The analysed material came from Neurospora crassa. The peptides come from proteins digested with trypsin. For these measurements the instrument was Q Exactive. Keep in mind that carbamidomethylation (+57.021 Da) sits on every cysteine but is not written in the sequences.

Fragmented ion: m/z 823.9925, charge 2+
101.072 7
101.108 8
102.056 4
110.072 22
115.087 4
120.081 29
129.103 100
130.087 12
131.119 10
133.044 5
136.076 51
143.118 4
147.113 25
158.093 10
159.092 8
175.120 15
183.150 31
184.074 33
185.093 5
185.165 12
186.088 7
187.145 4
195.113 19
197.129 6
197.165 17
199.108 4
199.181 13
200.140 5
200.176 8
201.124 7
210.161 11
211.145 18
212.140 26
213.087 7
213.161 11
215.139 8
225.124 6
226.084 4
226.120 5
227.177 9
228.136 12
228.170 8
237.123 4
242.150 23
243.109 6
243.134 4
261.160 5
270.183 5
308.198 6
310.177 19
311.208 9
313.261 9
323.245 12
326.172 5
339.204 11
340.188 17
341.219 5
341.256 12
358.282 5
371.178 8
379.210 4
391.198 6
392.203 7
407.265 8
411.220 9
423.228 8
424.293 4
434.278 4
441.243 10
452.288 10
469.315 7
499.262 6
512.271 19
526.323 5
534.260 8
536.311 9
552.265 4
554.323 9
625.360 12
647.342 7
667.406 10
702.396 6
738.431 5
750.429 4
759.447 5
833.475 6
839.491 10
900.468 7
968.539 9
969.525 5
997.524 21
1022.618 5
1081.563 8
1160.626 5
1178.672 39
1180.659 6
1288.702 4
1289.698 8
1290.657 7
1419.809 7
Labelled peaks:
| m/z | ion |
|---|---|
| 101.072 | immonium Q |
| 101.108 | a1 |
| 102.056 | immonium E |
| 129.103 | y1-H2O |
| 130.087 | y1-NH3 |
| 136.076 | immonium Y |
| 147.113 | y1 |
| 200.176 | a2 |
| 210.161 | b2-H2O |
| 211.145 | b2-NH3 |
| 228.170 | b2 |
| 310.177 | y2 |
| 313.261 | a3 |
| 323.245 | b3-H2O |
| 339.204 | IQP internal |
| 340.188 | PLE internal |
| 341.219 | VIQ internal |
| 341.256 | b3 |
| 411.220 | y3 |
| 452.288 | b4-NH3 |
| 469.315 | b4 |
| 512.271 | y4 |
| 554.323 | PLETL internal |
| 625.360 | y5 |
| 667.406 | PLETLL internal |
| 738.431 | y6 |
| 839.491 | y7 |
| 968.539 | y8 |
| 1022.618 | b9 |
| 1178.672 | y10 |
| 1288.702 | y11-H2O |
| 1289.698 | y11-NH3 |
| 1419.809 | y12 |
Matches: {"KVIQPLETLLTTYK": "99%"}
Molecular formula: C77H131N17O22; Theoretical neutral mass: 1645.9655 Da; Share of listed intensity explained: 45%; Bonds covered: 11 of 13; Observed mass: 1645.970 Da; Order not fixed by the main ion series: K1-V2, P5-L6